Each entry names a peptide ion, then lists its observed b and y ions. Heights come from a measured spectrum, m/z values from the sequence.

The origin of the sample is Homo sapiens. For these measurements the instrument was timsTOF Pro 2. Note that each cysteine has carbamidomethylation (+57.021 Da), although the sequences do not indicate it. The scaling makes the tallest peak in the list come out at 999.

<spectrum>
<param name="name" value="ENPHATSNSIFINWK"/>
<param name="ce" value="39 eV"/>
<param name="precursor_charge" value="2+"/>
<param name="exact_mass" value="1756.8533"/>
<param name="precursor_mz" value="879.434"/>
<mzs>333.192 447.235 478.204 549.242 560.319 650.289 707.388 737.321 851.364 1108.579</mzs>
<intensities>592 999 466 572 242 271 524 495 601 572</intensities>
<ion>"y2" "y3" "b4" "b5" "y4" "b6" "y5" "b7" "b8" "y9"</ion>
</spectrum>

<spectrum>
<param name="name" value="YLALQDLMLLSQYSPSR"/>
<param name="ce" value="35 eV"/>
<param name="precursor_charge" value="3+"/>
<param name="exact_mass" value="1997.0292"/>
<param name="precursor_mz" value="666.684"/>
<mzs>277.155 348.192 359.204 446.236 589.334 591.303 609.299 704.361 705.358 737.358 769.388 817.445 824.390 937.474 948.486 1050.558 1061.570 1181.598</mzs>
<intensities>953 424 877 226 465 366 999 256 500 558 320 58 441 465 575 192 209 145</intensities>
<ion>"b2" "b3" "y3" "y4" "b5" "y10++" "y5" "b6" "y12++" "y6" "y13++" "b7" "y7" "y8" "b8" "y9" "b9" "y10"</ion>
</spectrum>

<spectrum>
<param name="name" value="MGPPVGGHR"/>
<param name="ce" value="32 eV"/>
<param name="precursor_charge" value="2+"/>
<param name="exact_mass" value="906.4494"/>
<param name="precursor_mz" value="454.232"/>
<mzs>426.221 525.289 622.342 719.395 776.416</mzs>
<intensities>792 384 999 569 492</intensities>
<ion>"y4" "y5" "y6" "y7" "y8"</ion>
</spectrum>

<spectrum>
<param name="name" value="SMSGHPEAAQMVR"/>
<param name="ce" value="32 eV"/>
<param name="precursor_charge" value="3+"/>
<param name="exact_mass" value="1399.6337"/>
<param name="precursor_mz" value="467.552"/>
<mzs>274.187 338.184 405.228 451.232 533.286 591.788 604.324 675.361 804.403 901.456 1182.568</mzs>
<intensities>884 973 461 819 999 781 589 538 269 384 512</intensities>
<ion>"y2" "y6++" "y3" "y8++" "y4" "y11++" "y5" "y6" "y7" "y8" "y11"</ion>
</spectrum>

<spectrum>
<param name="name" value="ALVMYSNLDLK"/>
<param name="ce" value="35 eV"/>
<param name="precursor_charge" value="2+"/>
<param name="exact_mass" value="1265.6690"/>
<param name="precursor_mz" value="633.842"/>
<mzs>260.197 375.224 602.351 689.383 852.446 983.487 1082.555</mzs>
<intensities>751 393 871 248 504 999 171</intensities>
<ion>"y2" "y3" "y5" "y6" "y7" "y8" "y9"</ion>
</spectrum>

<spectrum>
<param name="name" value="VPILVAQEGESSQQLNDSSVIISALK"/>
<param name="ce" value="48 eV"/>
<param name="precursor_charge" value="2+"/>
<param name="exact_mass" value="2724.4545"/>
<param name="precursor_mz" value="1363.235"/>
<mzs>418.266 423.297 531.350 593.402 644.434 721.461 830.535 850.503 907.525 917.567 1387.779</mzs>
<intensities>999 383 299 504 532 252 271 233 84 514 84</intensities>
<ion>"y4" "b4" "y5" "b6" "y6" "b7" "y8" "b8" "b9" "y9" "y13"</ion>
</spectrum>

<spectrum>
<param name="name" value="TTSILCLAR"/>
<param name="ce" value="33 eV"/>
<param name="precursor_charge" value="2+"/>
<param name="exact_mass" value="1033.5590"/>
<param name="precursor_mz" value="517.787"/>
<mzs>175.119 203.103 246.156 359.240 519.271 632.355 745.439 832.471 933.519</mzs>
<intensities>527 724 867 812 977 999 483 593 373</intensities>
<ion>"y1" "b2" "y2" "y3" "y4" "y5" "y6" "y7" "y8"</ion>
</spectrum>

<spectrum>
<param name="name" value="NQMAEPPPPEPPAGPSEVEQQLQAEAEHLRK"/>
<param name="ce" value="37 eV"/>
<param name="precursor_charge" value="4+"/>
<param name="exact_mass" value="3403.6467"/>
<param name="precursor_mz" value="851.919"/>
<mzs>243.109 477.262 574.229 671.282 682.399 904.469 1091.483 1109.067 1157.593 1319.167 1367.693</mzs>
<intensities>801 510 874 656 343 229 281 999 812 271 676</intensities>
<ion>"b2" "y8++" "b5" "b6" "y5" "y15++" "b10" "y20++" "y21++" "y24++" "y25++"</ion>
</spectrum>

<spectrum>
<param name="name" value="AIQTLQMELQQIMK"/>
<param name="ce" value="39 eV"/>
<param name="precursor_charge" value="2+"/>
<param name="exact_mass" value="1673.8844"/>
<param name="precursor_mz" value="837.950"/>
<mzs>278.153 313.187 391.237 414.235 519.296 527.319 647.354 655.377 760.439 786.418 889.481 915.460 1020.522 1148.580 1156.603 1261.664 1284.662 1362.712 1490.771</mzs>
<intensities>486 999 907 852 495 422 660 669 495 678 504 348 412 541 275 403 339 82 101</intensities>
<ion>"y2" "b3" "y3" "b4" "y4" "b5" "y5" "b6" "y6" "b7" "y7" "b8" "y8" "y9" "b10" "y10" "b11" "y11" "y12"</ion>
</spectrum>

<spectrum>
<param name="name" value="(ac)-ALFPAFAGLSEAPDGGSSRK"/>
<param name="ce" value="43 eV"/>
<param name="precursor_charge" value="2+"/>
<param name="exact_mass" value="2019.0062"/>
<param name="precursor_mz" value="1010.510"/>
<mzs>374.207 471.260 542.297 591.321 689.366 760.403 803.401 817.424 1003.480 1090.512 1260.618 1331.655 1549.760</mzs>
<intensities>986 753 623 661 895 143 843 791 908 454 480 999 376</intensities>
<ion>"b3" "b4" "b5" "y6" "b6" "b7" "y8" "b8" "y10" "y11" "y13" "y14" "y16"</ion>
</spectrum>

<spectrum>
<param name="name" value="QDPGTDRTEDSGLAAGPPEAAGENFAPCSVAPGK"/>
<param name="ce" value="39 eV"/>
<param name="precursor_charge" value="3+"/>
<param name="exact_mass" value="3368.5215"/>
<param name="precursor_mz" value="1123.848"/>
<mzs>301.187 372.224 443.726 558.325 757.840 786.350 815.408 886.445 928.436 1000.433 1147.556 1185.555 1242.549 1333.620 1404.658 1499.660 1535.178</mzs>
<intensities>545 670 999 511 829 908 545 443 954 840 749 636 681 500 227 500 931</intensities>
<ion>"y3" "y4" "y9++" "y6" "b15++" "b16++" "y8" "y9" "y19++" "b9" "y11" "y25++" "b25++" "y13" "y14" "b30++" "b31++"</ion>
</spectrum>

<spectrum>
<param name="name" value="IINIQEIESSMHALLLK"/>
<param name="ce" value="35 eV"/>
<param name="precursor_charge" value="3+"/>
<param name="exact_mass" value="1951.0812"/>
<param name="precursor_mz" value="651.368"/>
<mzs>227.175 260.197 341.218 373.281 454.302 500.286 557.402 564.808 685.871 694.461 749.900 806.442 825.502 863.464 912.534 920.006 999.566 1127.594 1128.608 1241.692 1498.793</mzs>
<intensities>575 856 255 516 431 542 640 999 483 483 542 438 261 438 477 457 444 242 542 196 313</intensities>
<ion>"b2" "y2" "b3" "y3" "b4" "y9++" "y5" "y10++" "y12++" "y6" "y13++" "y14++" "y7" "y15++" "y8" "y16++" "y9" "b10" "y10" "y11" "y13"</ion>
</spectrum>